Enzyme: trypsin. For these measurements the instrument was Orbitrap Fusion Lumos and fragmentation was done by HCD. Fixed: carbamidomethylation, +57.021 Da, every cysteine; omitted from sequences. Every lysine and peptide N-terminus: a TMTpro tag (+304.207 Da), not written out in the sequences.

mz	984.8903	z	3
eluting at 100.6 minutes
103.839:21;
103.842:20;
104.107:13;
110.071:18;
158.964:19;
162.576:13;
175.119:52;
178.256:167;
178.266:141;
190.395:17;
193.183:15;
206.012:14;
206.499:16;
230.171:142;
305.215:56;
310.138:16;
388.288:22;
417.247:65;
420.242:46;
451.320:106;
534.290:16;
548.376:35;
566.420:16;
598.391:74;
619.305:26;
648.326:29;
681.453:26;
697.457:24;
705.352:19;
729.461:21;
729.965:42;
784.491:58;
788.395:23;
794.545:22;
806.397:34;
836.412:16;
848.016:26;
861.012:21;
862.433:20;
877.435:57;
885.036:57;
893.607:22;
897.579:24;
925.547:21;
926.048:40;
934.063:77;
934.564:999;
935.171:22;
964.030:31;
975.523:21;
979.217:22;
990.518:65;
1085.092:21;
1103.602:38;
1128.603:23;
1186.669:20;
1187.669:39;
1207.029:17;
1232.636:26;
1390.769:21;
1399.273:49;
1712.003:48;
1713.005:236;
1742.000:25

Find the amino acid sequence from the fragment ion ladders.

Precursor at m/z 984.8903 and 3+, hence neutral mass 2951.649 Da.

Starting from water plus a proton (19.018), the y series reads from the C-terminus:
y1 451.320: +432.302 = K(+304.21)
y2 598.391: +147.071 = F
y3 697.457: +99.066 = V
y4 784.491: +87.034 = S
y5 897.579: +113.088 = L/I
From the last y ion up to MH+: 2055.08 = residues not identified by this step

b series (read from the N-terminus; start 1.007, a proton):
b1 420.242: +419.235 = D with the terminal +304.21
b2 534.290: +114.048 = N
b3 648.326: +114.036 = N
b4 705.352: +57.026 = G
b5 806.397: +101.045 = T
b6 877.435: +71.038 = A
b7 990.518: +113.083 = L/I
b8 1103.602: +113.084 = L/I
b9 1232.636: +129.034 = E

Joining the ladders at b 1232.636 and y 897.579: 823.45 = residues not identified by this step

Combined: DNNGTALLE{823.45}LSVFK. These steps give only the mass of each gap. Each L may be isoleucine.

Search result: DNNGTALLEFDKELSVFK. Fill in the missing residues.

FDK[TMTpro]E weighs 823.440, for the gap of 823.45.
The peptide's calculated mass is 2951.643 Da.

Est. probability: 99%
Matched peaks: cleaved tag (305.215) | b1+ (420.242) | y1+ (451.320) | b2+ (534.290) | y2+ (598.391) | b3+ (648.326) | y3+ (697.457) | b4+ (705.352) | y7++ (729.965) | y4+ (784.491) | b5-H2O+ (788.395) | b5+ (806.397) | y9++ (861.012) | b6+ (877.435) | y5+ (897.579) | b12++ (964.030) | parent-NH3+++ (979.217) | b7+ (990.518) | b14++ (1085.092) | b8+ (1103.602) | b15++ (1128.603) | b9+ (1232.636)